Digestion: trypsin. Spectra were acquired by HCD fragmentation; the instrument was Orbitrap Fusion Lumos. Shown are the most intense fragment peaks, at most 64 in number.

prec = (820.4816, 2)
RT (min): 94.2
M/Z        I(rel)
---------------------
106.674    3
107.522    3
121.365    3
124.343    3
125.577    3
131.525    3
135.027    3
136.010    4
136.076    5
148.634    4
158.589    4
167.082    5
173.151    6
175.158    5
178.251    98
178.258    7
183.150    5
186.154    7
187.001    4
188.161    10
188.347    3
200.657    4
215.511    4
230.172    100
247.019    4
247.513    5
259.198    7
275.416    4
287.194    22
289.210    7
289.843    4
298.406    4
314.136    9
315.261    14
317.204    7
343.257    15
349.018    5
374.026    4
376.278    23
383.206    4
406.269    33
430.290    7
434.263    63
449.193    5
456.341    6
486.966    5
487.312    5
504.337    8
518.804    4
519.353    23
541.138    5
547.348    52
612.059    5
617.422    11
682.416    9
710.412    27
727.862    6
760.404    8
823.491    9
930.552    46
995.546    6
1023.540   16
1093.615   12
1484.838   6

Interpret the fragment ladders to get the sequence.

The precursor, m/z 820.4816 with charge state 2+, has neutral mass 1638.949 Da.

y-ion ladder, read starting at the C-terminus, from H2O plus a proton (19.018):
y1 376.278: +357.260 = K(+229.16)
y2 504.337: +128.059 = Q
y3 617.422: +113.085 = L/I
y? 930.552: +313.130 = residues left unassigned
y? 1093.615: +163.063 = Y
The whole peptide (MH+) lies 546.34 above the last y ion, matching residues left unassigned

Reading the b ions from the N-terminus, with a proton (1.007) as the start:
b1 287.194: +286.187 = G with the terminal +229.16
b2 434.263: +147.069 = F
b3 547.348: +113.085 = L/I
b4 710.412: +163.064 = Y
b? 1023.540: +313.128 = residues left unassigned
Remainder from the last b ion to MH+ minus water: 598.41 = residues left unassigned

Combined: [+229.1629]-GFLY[313.128]LQK[+229.1629]. These steps give only the mass of each gap. I and L are not distinguished.

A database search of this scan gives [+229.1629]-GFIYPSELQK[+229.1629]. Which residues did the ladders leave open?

313.128: PSE, 313.127 by calculation
Calculated mass 1638.939 Da; observed 1638.949 Da.

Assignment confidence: 99%
Peak assignments: 376.278 = y_1 | 504.337 = y_2 | 617.422 = y_3 | 930.552 = y_6 | 1093.615 = y_7 | 287.194 = b_1 | 434.263 = b_2 | 547.348 = b_3 | 710.412 = b_4 | 1023.540 = b_7 | 487.312 = y_2-NH3 | 259.198 = a_1 | 406.269 = a_2 | 519.353 = a_3 | 682.416 = a_4 | 995.546 = a_7 | 314.136 = PSE internal | 136.076 = imm(Y) | 230.172 = tag ion